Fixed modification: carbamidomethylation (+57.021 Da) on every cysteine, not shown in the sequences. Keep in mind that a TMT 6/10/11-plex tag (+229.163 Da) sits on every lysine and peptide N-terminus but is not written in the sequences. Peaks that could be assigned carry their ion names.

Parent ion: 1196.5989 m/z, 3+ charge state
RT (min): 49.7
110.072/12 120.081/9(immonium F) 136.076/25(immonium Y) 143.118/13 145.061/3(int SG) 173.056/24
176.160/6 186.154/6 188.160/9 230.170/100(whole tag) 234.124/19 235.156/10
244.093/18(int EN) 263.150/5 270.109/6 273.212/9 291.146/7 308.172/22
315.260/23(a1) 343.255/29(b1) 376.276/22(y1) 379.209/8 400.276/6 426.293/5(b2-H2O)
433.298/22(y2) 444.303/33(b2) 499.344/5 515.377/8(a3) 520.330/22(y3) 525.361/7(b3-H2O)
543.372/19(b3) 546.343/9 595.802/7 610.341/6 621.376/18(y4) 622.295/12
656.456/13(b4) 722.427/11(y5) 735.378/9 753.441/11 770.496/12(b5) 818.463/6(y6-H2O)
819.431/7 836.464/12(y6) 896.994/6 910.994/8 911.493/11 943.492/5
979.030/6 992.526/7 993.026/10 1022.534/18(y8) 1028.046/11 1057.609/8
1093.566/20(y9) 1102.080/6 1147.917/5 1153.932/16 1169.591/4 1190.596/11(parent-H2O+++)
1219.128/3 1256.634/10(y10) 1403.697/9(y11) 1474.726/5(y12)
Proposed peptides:
1. LTVLNM(ox)MKDDEGEYAFYAGENTTSGK: uncertain, 55%
2. LTVLNMM(ox)KDDEGEYAFYAGENTTSGK: uncertain, 45%
Species: Mus musculus

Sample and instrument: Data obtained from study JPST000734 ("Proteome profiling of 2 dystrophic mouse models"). Sample organism: Mus musculus. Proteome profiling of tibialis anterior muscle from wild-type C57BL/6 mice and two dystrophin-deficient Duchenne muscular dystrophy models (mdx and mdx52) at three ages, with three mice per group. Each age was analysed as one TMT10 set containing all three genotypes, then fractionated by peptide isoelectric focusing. Recorded for this sample: strain: C57BL/6 background; material: tibialis anterior muscle; health: mixed: healthy and Duchenne muscular dystrophy models; time: 16 weeks of age; multiplexed genotypes: wild type, mdx, mdx52 (3 mice each); fraction: IEF fraction 34. Proteins were cut into peptides with trypsin. The measurements used Q Exactive as the mass spectrometer and HCD for fragmentation.